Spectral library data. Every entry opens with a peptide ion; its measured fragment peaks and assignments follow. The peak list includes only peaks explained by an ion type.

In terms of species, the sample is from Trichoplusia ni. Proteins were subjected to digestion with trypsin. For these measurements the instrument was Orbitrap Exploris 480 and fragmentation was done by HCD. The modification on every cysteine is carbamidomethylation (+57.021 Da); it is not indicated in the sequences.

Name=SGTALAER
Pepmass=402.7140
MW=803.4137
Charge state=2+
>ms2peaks
131.082=3%[int. GT-CO] 141.067=4%[int. GT-H2O] 145.062=15%[b(2)] 145.098=11%[int. TA-CO] 155.083=9%[int. TA-H2O] 157.135=8%[int. AL-CO] 158.094=5%[y(1)-NH3] 159.077=5%[int. GT] 173.094=10%[int. TA] 175.120=35%[y(1)]
185.130=8%[int. AL] 228.099=22%[b(3)-H2O] 244.647=4%[y(4)^2] 246.110=20%[b(3)] 287.137=4%[y(2)-NH3] 299.137=11%[b(4)-H2O] 304.163=11%[y(2)] 317.147=3%[b(4)] 321.685=10%[y(6)-H2O^2] 350.195=36%[y(7)-H2O^2]
358.175=7%[y(3)-NH3] 375.201=61%[y(3)] 393.711=7%[precursor-H2O^2] 471.261=4%[y(4)-NH3] 488.286=100%[y(4)] 559.324=70%[y(5)] 660.372=19%[y(6)] 699.384=5%[y(7)-H2O] 717.394=10%[y(7)]
$$$$
Probability: 99%

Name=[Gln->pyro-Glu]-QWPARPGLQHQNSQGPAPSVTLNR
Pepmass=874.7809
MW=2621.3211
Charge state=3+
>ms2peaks
175.120=10%[y(1)] 266.127=7%[int. QH] 393.729=17%[y(7)^2] 503.297=13%[y(4)] 577.800=18%[b(10)^2] 602.366=5%[y(5)] 622.313=29%[b(5)] 641.830=41%[b(11)^2] 689.399=10%[y(6)] 690.340=7%[b(12)-NH3^2]
698.852=44%[b(12)^2] 733.364=16%[b(13)-H2O^2] 733.862=17%[b(13)-H2O^2 13C] 742.368=23%[b(13)^2] 769.425=5%[y(7)-NH3] 775.749=6%[y(22)^3] 786.452=87%[y(7)] 797.392=17%[b(14)-H2O^2] 803.414=11%[y(15)^2] 806.398=22%[b(14)^2]
826.398=15%[b(15)-NH3^2] 834.909=29%[b(15)^2] 857.491=13%[y(8)] 861.481=10%[a(8)] 868.785=5%[precursor-H2O^3] 869.112=37%[precursor-NH3^3] 883.435=6%[b(16)^2] 889.473=17%[b(8)] 910.439=5%[b(17)-NH3^2] 910.940=7%[b(17)-NH3^2 13C]
918.952=14%[b(17)^2] 954.543=73%[y(9)] 989.538=15%[a(9)] 994.547=5%[y(10)-NH3] 1001.022=8%[y(19)^2] 1001.524=12%[y(19)^2 13C] 1011.565=100%[y(10)] 1017.532=59%[b(9)] 1122.598=12%[y(11)-NH3] 1126.597=11%[a(10)]
1139.624=24%[y(11)] 1154.593=41%[b(10)] 1226.656=31%[y(12)] 1282.652=9%[b(11)] 1323.677=8%[y(13)-NH3] 1340.700=37%[y(13)] 1396.690=5%[b(12)] 1451.732=6%[y(14)-NH3] 1468.758=11%[y(14)] 1668.813=7%[b(15)]
$$$$
Probability: 99%

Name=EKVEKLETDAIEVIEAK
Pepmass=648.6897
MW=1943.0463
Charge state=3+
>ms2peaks
129.103=100%[y(1)-H2O] 147.114=18%[y(1)] 218.152=37%[y(2)] 229.119=12%[int. VE] 240.136=47%[b(2)-H2O] 243.136=22%[int. LE] 329.184=18%[y(3)-H2O] 339.206=11%[b(3)-H2O] 347.196=31%[y(3)] 460.280=36%[y(4)]
527.780=16%[b(9)-H2O^2] 559.350=40%[y(5)] 572.300=10%[b(10)^2] 688.391=85%[y(6)] 729.912=14%[y(13)^2] 801.477=34%[y(7)] 872.516=16%[y(8)] 987.541=16%[y(9)] 1054.554=14%[b(9)-H2O] 1072.570=10%[b(9)]
1125.591=22%[b(10)-H2O] 1143.601=15%[b(10)]
$$$$
Probability: 99%

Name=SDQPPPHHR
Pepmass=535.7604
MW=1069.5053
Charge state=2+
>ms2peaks
175.073=13%[a(2)] 175.121=24%[y(1)] 203.068=26%[b(2)] 312.181=16%[y(2)] 322.178=39%[y(5)^2] 331.127=19%[b(3)] 370.704=47%[y(6)^2] 426.222=19%[y(7)-NH3^2] 546.292=35%[y(4)] 626.326=7%[y(5)-NH3]
643.347=85%[y(5)] 740.401=100%[y(6)]
$$$$
Probability: 99%

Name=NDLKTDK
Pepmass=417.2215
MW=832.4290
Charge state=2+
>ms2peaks
129.103=100%[y(1)-H2O] 130.088=22%[y(1)-NH3] 147.114=27%[y(1)] 202.084=26%[a(2)] 230.079=36%[b(2)] 262.142=23%[y(2)] 302.689=10%[y(5)^2] 343.165=9%[b(3)] 345.180=13%[y(3)-H2O] 360.203=21%[y(6)^2]
363.189=68%[y(3)] 458.266=13%[int. DLKT] 491.286=37%[y(4)] 586.360=14%[y(5)-H2O] 604.370=41%[y(5)] 719.399=37%[y(6)]
$$$$
Probability: 99%